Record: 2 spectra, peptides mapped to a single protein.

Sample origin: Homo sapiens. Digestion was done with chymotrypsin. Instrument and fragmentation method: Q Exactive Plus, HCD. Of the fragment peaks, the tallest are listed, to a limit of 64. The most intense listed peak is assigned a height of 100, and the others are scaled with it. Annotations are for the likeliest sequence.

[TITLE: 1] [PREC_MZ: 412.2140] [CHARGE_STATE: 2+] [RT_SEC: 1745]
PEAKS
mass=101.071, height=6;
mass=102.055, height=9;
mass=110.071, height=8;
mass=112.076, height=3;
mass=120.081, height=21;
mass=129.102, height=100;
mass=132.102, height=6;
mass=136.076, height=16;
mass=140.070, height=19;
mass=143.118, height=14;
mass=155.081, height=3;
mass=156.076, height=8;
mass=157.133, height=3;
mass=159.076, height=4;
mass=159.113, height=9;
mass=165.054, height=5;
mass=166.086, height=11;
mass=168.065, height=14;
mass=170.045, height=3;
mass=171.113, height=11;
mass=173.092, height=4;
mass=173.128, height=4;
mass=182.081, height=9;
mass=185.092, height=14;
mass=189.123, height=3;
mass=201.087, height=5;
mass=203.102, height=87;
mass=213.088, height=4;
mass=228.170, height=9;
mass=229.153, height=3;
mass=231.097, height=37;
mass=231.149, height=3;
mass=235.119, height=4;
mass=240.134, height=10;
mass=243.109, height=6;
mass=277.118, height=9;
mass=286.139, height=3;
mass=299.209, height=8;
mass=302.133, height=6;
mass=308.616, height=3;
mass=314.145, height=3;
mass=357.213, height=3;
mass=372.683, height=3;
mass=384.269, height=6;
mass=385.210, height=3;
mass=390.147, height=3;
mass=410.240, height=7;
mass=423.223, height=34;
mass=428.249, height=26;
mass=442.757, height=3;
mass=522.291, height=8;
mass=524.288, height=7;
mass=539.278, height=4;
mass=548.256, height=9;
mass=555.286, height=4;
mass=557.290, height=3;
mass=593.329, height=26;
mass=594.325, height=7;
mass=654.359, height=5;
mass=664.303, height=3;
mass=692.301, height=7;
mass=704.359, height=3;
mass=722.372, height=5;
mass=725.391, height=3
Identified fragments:
* 166.086 = y1+
* 423.223 = y3+
* 522.291 = y4+
* 593.329 = y5+
* 722.372 = y6+
* 231.097 = b2+
* 302.133 = b3+
* 277.118 = y2-H2O+
* 704.359 = y6-H2O+
* 213.088 = b2-H2O+
* 203.102 = a2+
* 299.209 = int AVK
* 357.213 = int VKE
* 428.249 = int EAVK
* 102.055 = imm E
* 120.081 = imm F
Match: TEAVKEF, 0.99

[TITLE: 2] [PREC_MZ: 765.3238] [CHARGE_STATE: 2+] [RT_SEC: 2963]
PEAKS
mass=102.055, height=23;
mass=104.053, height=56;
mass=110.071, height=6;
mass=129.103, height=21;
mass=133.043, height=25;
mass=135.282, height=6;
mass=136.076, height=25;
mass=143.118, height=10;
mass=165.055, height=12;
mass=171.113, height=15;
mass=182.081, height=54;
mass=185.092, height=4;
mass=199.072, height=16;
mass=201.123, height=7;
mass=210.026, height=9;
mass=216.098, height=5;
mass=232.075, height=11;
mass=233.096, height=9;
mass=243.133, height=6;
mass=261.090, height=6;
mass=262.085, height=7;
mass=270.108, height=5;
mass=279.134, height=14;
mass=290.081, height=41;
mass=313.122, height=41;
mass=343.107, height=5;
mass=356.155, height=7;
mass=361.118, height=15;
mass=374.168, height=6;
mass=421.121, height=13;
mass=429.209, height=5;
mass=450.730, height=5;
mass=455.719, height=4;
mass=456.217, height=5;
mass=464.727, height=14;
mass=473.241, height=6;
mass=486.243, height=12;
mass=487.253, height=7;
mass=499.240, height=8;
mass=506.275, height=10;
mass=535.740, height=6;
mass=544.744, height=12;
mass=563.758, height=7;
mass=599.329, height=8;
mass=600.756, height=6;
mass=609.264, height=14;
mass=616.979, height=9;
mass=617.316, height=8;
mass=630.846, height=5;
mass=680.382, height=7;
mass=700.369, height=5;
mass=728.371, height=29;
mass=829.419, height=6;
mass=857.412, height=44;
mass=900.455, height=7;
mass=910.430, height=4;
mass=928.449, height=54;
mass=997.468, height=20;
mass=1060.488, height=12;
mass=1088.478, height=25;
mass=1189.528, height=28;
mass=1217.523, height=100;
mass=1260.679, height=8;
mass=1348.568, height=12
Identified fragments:
* 182.081 = y1+
* 313.122 = y2+
* 600.756 = y9++
* 486.243 = b5+
* 599.329 = b6+
* 728.371 = b7+
* 857.412 = b8+
* 429.209 = b8++
* 928.449 = b9+
* 464.727 = b9++
* 1088.478 = b10+
* 544.744 = b10++
* 1217.523 = b11+
* 609.264 = b11++
* 1348.568 = b12+
* 910.430 = b9-H2O+
* 455.719 = b9-H2O++
* 456.217 = b9-NH3++
* 535.740 = b10-H2O++
* 829.419 = a8+
* 900.455 = a9+
* 1060.488 = a10+
* 1189.528 = a11+
* 216.098 = int NT
* 232.075 = int AC[+57.0215]
* 233.096 = int EM-CO
* 243.133 = int IE
* 261.090 = int EM
* 262.085 = int C[+57.0215]E-CO
* 290.081 = int C[+57.0215]E
* 343.107 = int EAC[+57.0215]-H2O
* 361.118 = int EAC[+57.0215]
* 421.121 = int C[+57.0215]EM
* 102.055 = imm E
* 104.053 = imm M
* 133.043 = imm C(cam)
* 136.076 = imm Y
Match: GGNTRIEEAC[+57.0215]EMY, 0.99

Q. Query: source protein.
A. Beta-soluble NSF attachment protein (NAPB, Q9H115).

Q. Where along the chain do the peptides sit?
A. GGNTRIEEACEMY (33-45), TEAVKEF (260-266).

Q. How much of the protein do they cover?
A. Covered: 20 of 298 residues = 7%.